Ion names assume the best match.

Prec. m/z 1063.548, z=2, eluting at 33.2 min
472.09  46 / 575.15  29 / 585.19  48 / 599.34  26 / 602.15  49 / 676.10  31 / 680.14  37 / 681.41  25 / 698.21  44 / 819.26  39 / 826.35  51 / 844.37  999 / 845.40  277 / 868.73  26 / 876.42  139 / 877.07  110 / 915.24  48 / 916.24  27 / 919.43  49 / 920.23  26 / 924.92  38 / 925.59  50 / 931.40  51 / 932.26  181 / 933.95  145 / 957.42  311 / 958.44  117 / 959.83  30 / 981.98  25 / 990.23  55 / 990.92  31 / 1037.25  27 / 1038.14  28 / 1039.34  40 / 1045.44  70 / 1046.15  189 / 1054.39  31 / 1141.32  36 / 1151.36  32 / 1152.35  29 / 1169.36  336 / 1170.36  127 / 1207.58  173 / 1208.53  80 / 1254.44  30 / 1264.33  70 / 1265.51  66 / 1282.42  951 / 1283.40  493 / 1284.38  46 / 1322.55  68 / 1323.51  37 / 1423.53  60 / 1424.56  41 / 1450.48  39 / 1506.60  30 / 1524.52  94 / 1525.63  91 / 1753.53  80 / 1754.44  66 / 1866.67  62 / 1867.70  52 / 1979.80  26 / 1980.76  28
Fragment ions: b4-NH3+ = 472.09; y5+ = 575.15; b5+ = 602.15; y6+ = 676.10; y15++ = 819.26; y8-H2O+ = 826.35; y8+ = 844.37; y8+ isotope = 845.40; y16++ = 876.42; y17++ or b17++ = 933.95; y9+ = 957.42; y9+ isotope = 958.44; b9-NH3+ = 1039.34; precursor-H2O++ = 1054.39; a10+ = 1141.32; b10-H2O+ = 1151.36; b10+ = 1169.36; b10+ isotope = 1170.36; y11+ = 1207.58; y11+ isotope = 1208.53; a11+ = 1254.44; b11-H2O+ = 1264.33; b11+ = 1282.42; b11+ isotope = 1283.40; y12+ = 1322.55; y12+ isotope = 1323.51; y13+ = 1423.53; y13+ isotope = 1424.56; b13+ = 1450.48; y14-H2O+ = 1506.60; y14+ = 1524.52; y14+ isotope = 1525.63; b16+ = 1753.53; b16+ isotope = 1754.44; b17+ = 1866.67; b17+ isotope = 1867.70; b18+ = 1979.80; b18+ isotope = 1980.76
Sequence: MQDNITTDHIIPATSDILK, near certain, 99%
Cleavages seen: 13 of 18
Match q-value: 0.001
Protein: Aconitase (can, Q9HMF1)
Position in protein: 482-500
Organism: Halobacterium salinarum
Observed mass: 2125.081 Da

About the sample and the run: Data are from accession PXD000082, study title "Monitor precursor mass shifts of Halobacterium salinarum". Species listed for the study: Halobacterium salinarum and Homo sapiens. Recorded for this sample: strain: NRC-1; material: gas vesicle-depleted cell lysate; medium: complex Halobacterium medium with trace metals (CM+). Protease for the digest: trypsin. Note that the data were acquired on LTQ Orbitrap with CID fragmentation. Fragment tolerance: 0.5 m/z.